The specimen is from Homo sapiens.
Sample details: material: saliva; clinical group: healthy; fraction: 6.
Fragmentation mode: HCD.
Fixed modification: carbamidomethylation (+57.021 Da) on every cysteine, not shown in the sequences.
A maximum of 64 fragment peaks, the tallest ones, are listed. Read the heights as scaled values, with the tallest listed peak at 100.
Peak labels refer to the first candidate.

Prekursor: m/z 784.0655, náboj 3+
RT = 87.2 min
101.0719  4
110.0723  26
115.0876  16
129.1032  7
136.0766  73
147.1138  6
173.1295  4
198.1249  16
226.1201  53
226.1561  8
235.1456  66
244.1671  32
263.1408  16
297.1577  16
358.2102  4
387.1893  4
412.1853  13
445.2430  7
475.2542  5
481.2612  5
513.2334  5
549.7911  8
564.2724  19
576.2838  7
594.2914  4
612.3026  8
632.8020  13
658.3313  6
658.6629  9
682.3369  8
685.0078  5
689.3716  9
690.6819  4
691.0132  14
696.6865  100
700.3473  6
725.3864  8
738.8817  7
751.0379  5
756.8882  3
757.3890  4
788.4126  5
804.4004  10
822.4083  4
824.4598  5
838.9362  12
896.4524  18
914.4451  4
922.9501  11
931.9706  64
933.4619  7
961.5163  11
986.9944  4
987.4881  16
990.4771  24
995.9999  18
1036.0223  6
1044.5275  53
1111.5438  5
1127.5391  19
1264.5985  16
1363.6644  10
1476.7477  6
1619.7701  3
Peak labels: 147.1138 [y1 +K] | 244.1671 [y2 +P] | 358.2102 [y3 +N] | 445.2430 [y4 +S] | 576.2838 [y5 +M] | 689.3716 [y6 +I] | 804.4004 [y7 +D] | 990.4771 [y8 +W] | 1127.5391 [y9 +H] | 564.2724 [y9++] | 1264.5985 [y10 +H] | 632.8020 [y10++] | 1363.6644 [y11 +V] | 682.3369 [y11++] | 1476.7477 [y12 +I] | 738.8817 [y12++] | 788.4126 [y13++ +V] | 838.9362 [y14++ +T] | 896.4524 [y15++ +D] | 931.9706 [y16++ +A] | 995.9999 [y17++ +Q] | 1044.5275 [y18++ +P] | 696.6865 [y18+++] | 751.0379 [y19+++ +Y] | 263.1408 [b2 +VY] | 129.1032 [y1-H2O] | 226.1561 [y2-H2O] | 986.9944 [y17-H2O++] | 987.4881 [y17-NH3++] | 1036.0223 [y18-NH3++] | 822.4083 [b14-H2O++] | 235.1456 [a2] | 198.1249 [internal PQ-CO] | 226.1201 [internal PQ] | 297.1577 [internal PQA] | 387.1893 [internal ADTV] | 412.1853 [internal PQAD] | 513.2334 [internal PQADT] | 612.3026 [internal PQADTV] | 101.0719 [Q immonium] | 110.0723 [H immonium] | 136.0766 [Y immonium]
Candidates, best first:
* VYPQADTVIVHHWDIMSNPK 99%
Modifications: none | Calculated mass: 2349.1576 Da | Precursor error: +7.3 ppm | Intensity explained: 85% | Observed mass: 2349.175 Da | Order taken from the database: none